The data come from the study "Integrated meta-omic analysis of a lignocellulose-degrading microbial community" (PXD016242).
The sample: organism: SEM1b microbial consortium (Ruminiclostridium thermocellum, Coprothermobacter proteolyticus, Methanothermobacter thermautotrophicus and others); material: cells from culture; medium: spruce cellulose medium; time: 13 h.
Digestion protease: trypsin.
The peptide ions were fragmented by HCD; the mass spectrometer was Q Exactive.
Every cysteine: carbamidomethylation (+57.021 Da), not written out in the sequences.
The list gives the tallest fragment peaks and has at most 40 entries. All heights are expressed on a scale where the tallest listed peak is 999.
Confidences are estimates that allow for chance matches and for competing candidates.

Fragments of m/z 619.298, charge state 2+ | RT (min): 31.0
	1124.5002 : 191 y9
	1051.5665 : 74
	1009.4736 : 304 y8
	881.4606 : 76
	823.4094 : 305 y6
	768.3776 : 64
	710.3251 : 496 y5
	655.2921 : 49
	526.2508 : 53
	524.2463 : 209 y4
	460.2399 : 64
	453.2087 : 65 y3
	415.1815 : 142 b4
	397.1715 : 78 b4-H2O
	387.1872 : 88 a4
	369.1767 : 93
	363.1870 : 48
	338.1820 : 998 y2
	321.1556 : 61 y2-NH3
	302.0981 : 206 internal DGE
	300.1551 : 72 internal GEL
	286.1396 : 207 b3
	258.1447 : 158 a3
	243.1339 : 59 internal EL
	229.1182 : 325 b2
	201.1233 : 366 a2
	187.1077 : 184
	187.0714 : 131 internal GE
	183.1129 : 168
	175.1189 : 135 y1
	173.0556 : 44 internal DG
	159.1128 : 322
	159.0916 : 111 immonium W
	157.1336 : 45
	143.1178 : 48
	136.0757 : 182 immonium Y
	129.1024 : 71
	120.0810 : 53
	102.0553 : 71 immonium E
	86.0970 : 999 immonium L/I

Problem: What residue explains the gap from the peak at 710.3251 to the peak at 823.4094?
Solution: The gap equals 113.0843 and corresponds to leucine or isoleucine (L/I), which has a residue mass of 113.0841.

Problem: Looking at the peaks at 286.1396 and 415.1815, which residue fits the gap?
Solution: Between the peaks lies a gap of 129.0419, matching glutamate (E), for which the residue mass is 129.0426.

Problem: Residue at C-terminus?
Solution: R (arginine).

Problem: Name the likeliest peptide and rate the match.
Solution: LDGELWADYR, almost certain, 99%

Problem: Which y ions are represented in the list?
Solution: y1, y2, y3, y4, y5, y6, y8 and y9.

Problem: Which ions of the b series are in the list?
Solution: b2, b3 and b4.

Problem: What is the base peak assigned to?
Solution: Ion immonium L/I is the peak at m/z 86.0970: the immonium ion of leucine or isoleucine.